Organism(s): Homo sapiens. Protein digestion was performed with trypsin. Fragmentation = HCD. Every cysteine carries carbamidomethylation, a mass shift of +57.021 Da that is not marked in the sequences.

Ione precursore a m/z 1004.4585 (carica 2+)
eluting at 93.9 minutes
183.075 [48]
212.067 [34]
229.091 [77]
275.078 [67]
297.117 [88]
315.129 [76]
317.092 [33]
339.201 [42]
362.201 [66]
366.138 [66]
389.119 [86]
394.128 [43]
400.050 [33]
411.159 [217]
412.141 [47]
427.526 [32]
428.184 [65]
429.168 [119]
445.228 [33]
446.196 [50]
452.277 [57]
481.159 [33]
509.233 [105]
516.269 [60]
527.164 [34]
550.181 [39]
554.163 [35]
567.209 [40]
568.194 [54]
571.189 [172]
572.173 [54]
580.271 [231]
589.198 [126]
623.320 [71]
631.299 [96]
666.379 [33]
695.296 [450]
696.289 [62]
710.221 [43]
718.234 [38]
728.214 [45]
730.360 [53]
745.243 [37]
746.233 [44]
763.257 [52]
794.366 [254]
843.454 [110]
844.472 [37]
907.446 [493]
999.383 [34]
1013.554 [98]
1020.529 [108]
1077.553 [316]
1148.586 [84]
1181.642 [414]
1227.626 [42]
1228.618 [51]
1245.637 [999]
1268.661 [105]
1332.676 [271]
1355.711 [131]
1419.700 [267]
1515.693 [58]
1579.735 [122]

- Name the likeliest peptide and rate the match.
  EANNCSSPAGILVDAM[+15.9949]SQK (0.99)

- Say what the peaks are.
  y12	1245.64
y8	907.45
y6	695.30
y12-CH4SO	1181.64
y10	1077.55
y13	1332.68
y14	1419.70
y7	794.37
y5	580.27
b4-H2O	411.16
b5-H2O	571.19
y14-CH4SO	1355.71
b5	589.20
y15	1579.74
b4	429.17
y8-CH4SO	843.45
y9	1020.53
y4	509.23
y10-CH4SO	1013.55
y6-CH4SO	631.30
b3-H2O	297.12
internal NNC	389.12
y11	1148.59
internal NN	229.09
b3	315.13
y12^2	623.32
internal NC	275.08
y3	362.20
y5-CH4SO	516.27
b5-NH3	572.17
b7	763.26
y12-NH3	1228.62
b2-H2O	183.08
b4-NH3	412.14
b7-NH3	746.23
y12-H2O	1227.63
internal PAGI	339.20
b7-H2O	745.24

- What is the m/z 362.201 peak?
  m/z 362.201 corresponds to y3, i.e. the last 3 residues (SQK), charge 1+.

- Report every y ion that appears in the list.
  y3, y4, y5, y6, y7, y8, y9, y10, y11, y12, y13, y14 and y15.